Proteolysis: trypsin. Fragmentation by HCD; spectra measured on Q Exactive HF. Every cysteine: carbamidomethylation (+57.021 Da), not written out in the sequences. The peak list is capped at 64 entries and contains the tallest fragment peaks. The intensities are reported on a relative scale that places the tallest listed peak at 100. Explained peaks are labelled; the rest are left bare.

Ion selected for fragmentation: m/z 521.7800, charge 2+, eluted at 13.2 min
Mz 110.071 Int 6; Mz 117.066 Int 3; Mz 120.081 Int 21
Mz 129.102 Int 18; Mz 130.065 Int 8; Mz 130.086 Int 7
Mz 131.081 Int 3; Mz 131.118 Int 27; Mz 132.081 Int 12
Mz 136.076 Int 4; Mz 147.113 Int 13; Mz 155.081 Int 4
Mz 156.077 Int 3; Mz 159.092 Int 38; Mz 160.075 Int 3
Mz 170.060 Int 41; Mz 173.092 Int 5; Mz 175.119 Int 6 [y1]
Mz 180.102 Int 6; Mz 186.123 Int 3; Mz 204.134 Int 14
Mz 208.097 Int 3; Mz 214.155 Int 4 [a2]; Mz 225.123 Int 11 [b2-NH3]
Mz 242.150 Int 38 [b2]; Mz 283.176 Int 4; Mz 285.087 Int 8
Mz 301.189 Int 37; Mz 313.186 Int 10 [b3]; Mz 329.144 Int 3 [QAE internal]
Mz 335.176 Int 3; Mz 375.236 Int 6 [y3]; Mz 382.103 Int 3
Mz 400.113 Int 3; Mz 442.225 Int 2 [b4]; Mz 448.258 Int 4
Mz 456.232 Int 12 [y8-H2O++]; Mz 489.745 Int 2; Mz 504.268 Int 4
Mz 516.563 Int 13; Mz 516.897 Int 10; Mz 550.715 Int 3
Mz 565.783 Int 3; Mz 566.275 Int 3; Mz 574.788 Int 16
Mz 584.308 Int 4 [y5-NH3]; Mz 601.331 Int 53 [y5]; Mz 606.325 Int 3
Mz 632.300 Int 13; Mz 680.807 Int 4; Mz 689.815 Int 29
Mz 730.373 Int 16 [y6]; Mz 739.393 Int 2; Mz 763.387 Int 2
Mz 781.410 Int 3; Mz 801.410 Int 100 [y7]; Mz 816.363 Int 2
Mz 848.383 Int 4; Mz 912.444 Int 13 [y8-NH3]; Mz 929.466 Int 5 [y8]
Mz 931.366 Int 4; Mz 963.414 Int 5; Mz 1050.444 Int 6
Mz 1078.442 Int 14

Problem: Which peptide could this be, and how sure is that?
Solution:
  LQAEPESLR (0.99)

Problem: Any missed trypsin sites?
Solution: None present.

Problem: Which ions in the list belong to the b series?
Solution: b2, b3 and b4.